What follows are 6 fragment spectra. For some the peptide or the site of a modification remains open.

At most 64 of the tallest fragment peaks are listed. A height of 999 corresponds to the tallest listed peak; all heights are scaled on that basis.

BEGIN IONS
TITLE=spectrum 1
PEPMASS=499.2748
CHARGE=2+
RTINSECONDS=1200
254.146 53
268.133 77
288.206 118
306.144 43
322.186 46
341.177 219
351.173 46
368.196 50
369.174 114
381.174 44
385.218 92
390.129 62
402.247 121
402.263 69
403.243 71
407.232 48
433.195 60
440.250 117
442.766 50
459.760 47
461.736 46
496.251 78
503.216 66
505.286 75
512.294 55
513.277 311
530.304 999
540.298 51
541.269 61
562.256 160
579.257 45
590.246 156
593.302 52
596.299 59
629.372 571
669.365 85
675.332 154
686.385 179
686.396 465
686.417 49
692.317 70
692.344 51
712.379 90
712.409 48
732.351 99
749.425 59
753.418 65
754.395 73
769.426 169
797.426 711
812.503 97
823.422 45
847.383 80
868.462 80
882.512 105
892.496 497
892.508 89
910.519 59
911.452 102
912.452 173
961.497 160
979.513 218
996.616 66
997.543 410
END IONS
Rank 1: DLT[-18.0106]GVQNLR (85%)
Chemical formula: C42H72N14O14
Protein: Spectrin alpha chain, non-erythrocytic 1 (Sptan1, P16546)
Measured neutral mass: 996.535 Da
Peaks accounted for: y2 288.206 | b4-H2O 351.173 | b4 369.174 | y7²⁺ 385.218 | y3 402.247 | y4-H2O 512.294 | y4-NH3 513.277 | y4 530.304 | b6 596.299 | y5 629.372 | y6-NH3 669.365 | y6 686.396 | b7-H2O 692.344 | y7 769.426 | b8 823.422 | y8 882.512 | precursor 997.543

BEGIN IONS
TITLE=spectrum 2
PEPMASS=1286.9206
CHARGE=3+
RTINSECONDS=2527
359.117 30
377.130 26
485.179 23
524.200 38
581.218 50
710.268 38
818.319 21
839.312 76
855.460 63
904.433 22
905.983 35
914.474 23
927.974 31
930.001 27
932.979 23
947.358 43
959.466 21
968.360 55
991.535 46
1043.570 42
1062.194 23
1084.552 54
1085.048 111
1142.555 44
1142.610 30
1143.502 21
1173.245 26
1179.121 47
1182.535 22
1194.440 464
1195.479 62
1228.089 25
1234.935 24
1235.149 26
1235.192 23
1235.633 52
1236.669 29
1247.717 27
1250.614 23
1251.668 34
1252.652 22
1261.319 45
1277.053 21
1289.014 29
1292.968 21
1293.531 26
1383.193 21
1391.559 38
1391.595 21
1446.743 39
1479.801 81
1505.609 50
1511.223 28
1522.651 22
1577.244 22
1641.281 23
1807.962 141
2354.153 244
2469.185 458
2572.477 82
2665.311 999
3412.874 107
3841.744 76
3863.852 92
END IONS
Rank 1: VPPPVFYNKPPEIDITC[+71.0371]WDADPVPEEEEGFEGGD (40%)
Measured neutral mass: 3857.740 Da
Peaks accounted for: y4-H2O 359.117 | y4 377.130 | y5 524.200 | y6 581.218 | y7 710.268 | y8 839.312 | b8 914.474 | y9 968.360 | b18²⁺ 1084.552 | b18²⁺ M+1 1085.048 | y11 1194.440 | b11 1236.669 | y12 1293.531 | y14 1505.609 | b16 1807.962 | b20 2354.153 | b21 2469.185 | b23 2665.311

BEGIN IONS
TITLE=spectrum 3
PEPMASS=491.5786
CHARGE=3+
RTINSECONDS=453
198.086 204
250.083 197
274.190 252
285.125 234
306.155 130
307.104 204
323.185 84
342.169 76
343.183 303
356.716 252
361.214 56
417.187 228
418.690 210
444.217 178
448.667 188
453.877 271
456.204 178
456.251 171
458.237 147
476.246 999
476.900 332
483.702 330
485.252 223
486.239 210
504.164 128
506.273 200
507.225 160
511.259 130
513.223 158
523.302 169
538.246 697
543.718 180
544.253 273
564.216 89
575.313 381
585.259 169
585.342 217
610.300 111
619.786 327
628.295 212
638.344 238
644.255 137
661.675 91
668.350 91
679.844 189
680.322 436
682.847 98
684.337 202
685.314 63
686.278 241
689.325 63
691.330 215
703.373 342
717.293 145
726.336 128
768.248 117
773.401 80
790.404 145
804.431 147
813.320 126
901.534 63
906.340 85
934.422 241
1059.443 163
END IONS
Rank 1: LSK[+57.0215]HC[+57.0215]SQVDSVR (60%); alternatively LSKH[+57.0215]C[+57.0215]SQVDSVR (5%); alternatively [+57.0215]-LSKHC[+57.0215]SQVDSVR (5%)
Too few site-determining ions to place the modification firmly.
Measured neutral mass: 1471.714 Da
Peaks accounted for, assuming the first: y2 274.190 | b5²⁺ 342.169 | y6-H2O²⁺ 343.183 | y3 361.214 | y4-H2O 458.237 | y4 476.246 | b4-NH3 506.273 | b4 523.302 | y9²⁺ 544.253 | y5 575.313 | y10-NH3²⁺ 628.295 | y11²⁺ 680.322 | y6 703.373 | y7 790.404

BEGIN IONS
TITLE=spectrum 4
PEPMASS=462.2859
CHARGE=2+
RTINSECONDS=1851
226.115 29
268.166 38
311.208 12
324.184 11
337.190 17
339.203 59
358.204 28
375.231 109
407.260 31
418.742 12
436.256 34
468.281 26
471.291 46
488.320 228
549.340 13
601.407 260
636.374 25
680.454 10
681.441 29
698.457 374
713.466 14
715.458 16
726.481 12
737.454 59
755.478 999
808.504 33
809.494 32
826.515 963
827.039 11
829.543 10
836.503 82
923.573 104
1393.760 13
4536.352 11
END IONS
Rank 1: PAGPILSIR (99%)
Chemical formula: C42H74N12O11
Measured neutral mass: 922.557 Da
Peaks accounted for: internal GPI 268.166 | internal AGPI 339.203 | y3 375.231 | b5 436.256 | y4-NH3 471.291 | y4 488.320 | b6 549.340 | y5 601.407 | b7 636.374 | y6 698.457 | y7 755.478 | y8-H2O 808.504 | y8-NH3 809.494 | y8 826.515 | precursor 923.573

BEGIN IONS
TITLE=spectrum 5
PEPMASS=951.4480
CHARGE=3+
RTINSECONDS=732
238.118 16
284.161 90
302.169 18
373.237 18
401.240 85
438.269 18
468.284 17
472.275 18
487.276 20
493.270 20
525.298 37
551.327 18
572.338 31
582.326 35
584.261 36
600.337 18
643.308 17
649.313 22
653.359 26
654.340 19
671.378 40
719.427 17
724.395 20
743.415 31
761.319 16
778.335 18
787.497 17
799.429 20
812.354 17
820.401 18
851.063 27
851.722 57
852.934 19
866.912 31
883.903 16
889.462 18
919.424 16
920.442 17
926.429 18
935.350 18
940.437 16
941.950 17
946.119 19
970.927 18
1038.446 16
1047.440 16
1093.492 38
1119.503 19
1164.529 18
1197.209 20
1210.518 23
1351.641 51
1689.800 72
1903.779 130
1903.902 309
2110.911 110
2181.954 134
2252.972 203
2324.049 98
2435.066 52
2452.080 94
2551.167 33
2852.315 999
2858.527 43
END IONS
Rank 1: TSIVQAAAGGGTGGGSNN[+0.9840]GKTPVC[+57.0215]HQC[+57.0215]HK (75%); alternatively TSIVQAAAGGGTGGGSN[+0.9840]NGKTPVC[+57.0215]HQC[+57.0215]HK (10%)
Too few site-determining ions to place the modification firmly.
Protein: PDZ and LIM domain protein 7 (Pdlim7, Q3TJD7)
Measured neutral mass: 2851.322 Da
Peaks accounted for, assuming the first: b3-H2O 284.161 | b3 302.169 | b4 401.240 | a6 572.338 | b6-H2O 582.326 | b6 600.337 | b7-H2O 653.359 | b7-NH3 654.340 | b7 671.378 | b8-H2O 724.395 | b9 799.429 | y21-NH3²⁺ 1047.440 | y11 1351.641 | y21 2110.911 | y22 2181.954 | y23 2252.972 | y24 2324.049 | y25-NH3 2435.066 | y25 2452.080 | y26 2551.167 | precursor 2852.315

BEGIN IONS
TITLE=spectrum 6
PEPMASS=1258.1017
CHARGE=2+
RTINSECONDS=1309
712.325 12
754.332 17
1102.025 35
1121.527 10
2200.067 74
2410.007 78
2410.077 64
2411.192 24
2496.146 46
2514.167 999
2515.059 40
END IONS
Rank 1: QDAPGPTSPSSPTAVASTQSAEWNK picked at isotope +1 (60%)
Measured neutral mass: 2514.189 Da (M+1 peak)
Peaks accounted for: b8 754.332 | y10 1121.527 | y22 2200.067 | precursor 2514.167

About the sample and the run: Sample from Mus musculus. The proteins were cleaved with trypsin. Spectra were recorded on Q Exactive HF using CID fragmentation.